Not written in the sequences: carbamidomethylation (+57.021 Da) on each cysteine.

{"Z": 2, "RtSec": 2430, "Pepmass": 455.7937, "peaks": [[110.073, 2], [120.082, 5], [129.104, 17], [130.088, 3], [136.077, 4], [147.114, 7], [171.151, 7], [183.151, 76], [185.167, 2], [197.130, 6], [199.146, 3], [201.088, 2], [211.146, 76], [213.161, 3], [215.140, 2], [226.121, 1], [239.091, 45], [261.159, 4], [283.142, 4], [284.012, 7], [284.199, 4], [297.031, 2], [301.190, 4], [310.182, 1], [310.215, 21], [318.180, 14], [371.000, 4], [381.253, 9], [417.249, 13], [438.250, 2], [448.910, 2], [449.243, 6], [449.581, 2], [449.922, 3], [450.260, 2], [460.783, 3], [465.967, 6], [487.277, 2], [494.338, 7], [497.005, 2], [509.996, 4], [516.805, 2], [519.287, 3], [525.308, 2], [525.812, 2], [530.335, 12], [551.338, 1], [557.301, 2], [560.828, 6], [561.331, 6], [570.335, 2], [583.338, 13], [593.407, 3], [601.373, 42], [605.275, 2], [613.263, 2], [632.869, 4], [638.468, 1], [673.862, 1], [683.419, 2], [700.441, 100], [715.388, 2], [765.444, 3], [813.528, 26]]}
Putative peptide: PLVALVGNK
P(correct): 99%
Formula: C42H75N11O11
Calculated mass: 909.5648 Da
Precursor error: +8.9 ppm
Share of listed intensity explained: 71%
Bonds covered: 8 of 8
Protein's organism: Homo sapiens
Measured neutral mass: 909.573 Da
Ions assigned:
y(1): 147.114
y(2): 261.159
y(3): 318.180
y(4): 417.249
y(5): 530.335
y(6): 601.373
y(6)++: 301.190
y(7): 700.441
y(8): 813.528
b(2): 211.146
b(3): 310.215
b(4): 381.253
b(5): 494.338
b(6): 593.407
y(1)-H2O: 129.104
y(1)-NH3: 130.088
y(7)-NH3: 683.419
a(2): 183.151
int(LV-CO): 185.167
int(LV): 213.161
int(LVA): 284.199

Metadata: Sample source (organism): Homo sapiens. For these spectra the fragmentation method was HCD.